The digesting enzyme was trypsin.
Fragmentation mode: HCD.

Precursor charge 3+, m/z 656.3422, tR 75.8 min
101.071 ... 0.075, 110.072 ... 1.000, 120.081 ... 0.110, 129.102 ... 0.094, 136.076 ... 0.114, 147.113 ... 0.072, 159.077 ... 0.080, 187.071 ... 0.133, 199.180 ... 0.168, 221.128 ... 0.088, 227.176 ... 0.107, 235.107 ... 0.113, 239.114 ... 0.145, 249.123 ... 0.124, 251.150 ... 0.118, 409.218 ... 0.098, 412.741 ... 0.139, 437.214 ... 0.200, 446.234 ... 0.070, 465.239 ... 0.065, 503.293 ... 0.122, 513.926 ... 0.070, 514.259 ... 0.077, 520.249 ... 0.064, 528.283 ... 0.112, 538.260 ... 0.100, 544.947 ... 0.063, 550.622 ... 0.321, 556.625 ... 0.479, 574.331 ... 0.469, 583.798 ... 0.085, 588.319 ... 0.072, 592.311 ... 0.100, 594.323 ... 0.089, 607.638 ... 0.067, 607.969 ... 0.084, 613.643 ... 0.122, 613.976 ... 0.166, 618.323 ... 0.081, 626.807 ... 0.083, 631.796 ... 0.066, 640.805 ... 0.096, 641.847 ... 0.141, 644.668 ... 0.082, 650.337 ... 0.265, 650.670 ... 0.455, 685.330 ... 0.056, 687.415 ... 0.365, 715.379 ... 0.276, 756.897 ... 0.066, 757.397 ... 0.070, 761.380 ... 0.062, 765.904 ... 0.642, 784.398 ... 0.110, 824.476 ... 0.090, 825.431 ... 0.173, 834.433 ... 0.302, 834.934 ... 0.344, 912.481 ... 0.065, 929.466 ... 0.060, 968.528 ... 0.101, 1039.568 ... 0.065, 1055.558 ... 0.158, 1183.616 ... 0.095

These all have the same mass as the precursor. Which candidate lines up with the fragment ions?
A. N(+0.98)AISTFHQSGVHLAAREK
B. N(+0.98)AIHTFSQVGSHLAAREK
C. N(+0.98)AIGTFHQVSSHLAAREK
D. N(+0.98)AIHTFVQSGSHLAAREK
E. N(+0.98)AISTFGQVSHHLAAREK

Option D. Matched b and y ions by option: 9 for A, 16 for B, 9 for C, 21 for D and 9 for E.

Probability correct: 0.99
Peaks accounted for: 101.07 immonium Q, 110.07 immonium H, 120.08 immonium F, 129.10 y1-H2O, 147.11 y1, 159.08 a2, 187.07 b2, 221.13 int(TF-CO), 239.11 int(HT), 249.12 int(TF), 251.15 int(IH), 409.22 a4, 412.74 y7++, 437.21 b4, 503.29 y4, 520.25 b5-H2O, 528.28 y10++, 538.26 b5, 556.63 y15+++, 574.33 y5, 583.80 y11-NH3++, 592.31 y11++, 594.32 y16+++, 631.80 b12-H2O++, 640.81 b12++, 641.85 y12++, 650.34 parent-H2O+++, 650.67 parent-NH3+++, 685.33 b6, 687.42 y6, 715.38 y13++, 756.90 y14-H2O++, 757.40 y14-NH3++, 765.90 y14++, 784.40 b7, 824.48 y7, 825.43 y15-H2O++, 834.43 y15++, 834.93 y15++ iso1, 968.53 y9, 1055.56 y10, 1183.62 y11